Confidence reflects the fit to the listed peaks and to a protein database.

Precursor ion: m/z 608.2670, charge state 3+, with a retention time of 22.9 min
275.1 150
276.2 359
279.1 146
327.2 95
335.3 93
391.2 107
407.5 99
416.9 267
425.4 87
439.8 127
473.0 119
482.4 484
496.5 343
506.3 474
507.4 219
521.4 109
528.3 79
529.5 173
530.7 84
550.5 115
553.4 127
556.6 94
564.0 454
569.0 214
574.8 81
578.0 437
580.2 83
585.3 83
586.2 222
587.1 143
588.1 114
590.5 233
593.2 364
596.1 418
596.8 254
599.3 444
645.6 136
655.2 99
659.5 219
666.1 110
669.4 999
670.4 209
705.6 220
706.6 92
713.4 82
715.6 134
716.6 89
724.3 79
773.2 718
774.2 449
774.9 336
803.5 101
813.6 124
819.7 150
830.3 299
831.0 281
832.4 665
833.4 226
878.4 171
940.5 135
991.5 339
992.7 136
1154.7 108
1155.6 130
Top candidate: YDDVRGGDIYYDDTR
Estimated confidence: 0.99
Modified residues: none
Formula: C78H111N21O30
Mass error: -0.8 ppm
Matched intensity: 48%
Backbone bonds with an ion: 10 of 14
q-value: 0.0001
Protein: Pentacotripeptide-repeat region of PRORP domain-containing protein (Tb03.5L5.360, Q580V1)
Residues: 473-487
Protein's organism: Trypanosoma brucei
Order not shown by the fragments: R5-D8, T14-R15
Assignments:
* 276.2 = y2
* 279.1 = b2
* 335.3 = y5^2
* 391.2 = y3
* 416.9 = y6^2
* 439.8 = b8^2
* 496.5 = b9^2
* 506.3 = y4
* 569.0 = b10-H2O^2
* 578.0 = b10^2
* 659.5 = b11^2
* 666.1 = y11^2
* 669.4 = y5
* 670.4 = y5+i
* 715.6 = y12^2
* 773.2 = y13^2
* 830.3 = y14^2
* 832.4 = y6
* 833.4 = y6+i
* 878.4 = b8
* 991.5 = b9
* 992.7 = b9+i
* 1154.7 = b10

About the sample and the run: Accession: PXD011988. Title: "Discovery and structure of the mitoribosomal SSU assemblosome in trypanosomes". Sample species: Trypanosoma brucei brucei TREU927. Digestion of the proteins employed trypsin. Instrument = LTQ Orbitrap Elite. Expect fragment mass errors of up to 0.5 m/z.